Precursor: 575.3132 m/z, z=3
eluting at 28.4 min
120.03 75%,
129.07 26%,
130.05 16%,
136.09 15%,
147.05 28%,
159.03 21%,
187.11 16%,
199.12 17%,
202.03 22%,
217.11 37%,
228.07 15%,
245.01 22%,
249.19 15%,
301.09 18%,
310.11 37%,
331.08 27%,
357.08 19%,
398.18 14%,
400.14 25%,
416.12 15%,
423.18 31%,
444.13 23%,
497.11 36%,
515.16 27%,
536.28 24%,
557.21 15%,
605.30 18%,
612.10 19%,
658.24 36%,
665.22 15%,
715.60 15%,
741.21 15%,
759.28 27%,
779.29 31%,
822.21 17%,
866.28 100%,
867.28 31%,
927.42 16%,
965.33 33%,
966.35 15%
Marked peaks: [(147.05, "y1"), (310.11, "y2"), (423.18, "y3"), (536.28, "y4"), (665.22, "y5"), (779.29, "y6"), (866.28, "y7"), (965.33, "y8"), (557.21, "y9^2+"), (605.30, "y10^2+"), (187.11, "b2"), (301.09, "b3"), (515.16, "b5"), (612.10, "b6"), (759.28, "b7"), (129.07, "y1-18"), (497.11, "b5-18"), (927.42, "b9-18"), (159.03, "a2"), (120.03, "imm(F)"), (136.09, "imm(Y)"), (867.28, "y7 iso1"), (966.35, "y8 iso1")]
Peptide candidates:
  VSNLTPFVSNELLYK (99%)
Modifications: none
Calculated mass: 1722.9192 Da
Precursor mass error: -0.8 ppm
Matched intensity: 66%
Bond coverage: 12 of 14
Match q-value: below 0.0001
Order not shown by the fragments: V1-S2, L4-T5

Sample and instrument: The study's record names Drosophila melanogaster and Homo sapiens. Digest: trypsin. Data acquired on Orbitrap Fusion. Fragment masses are of low resolution, good to about 0.5 m/z.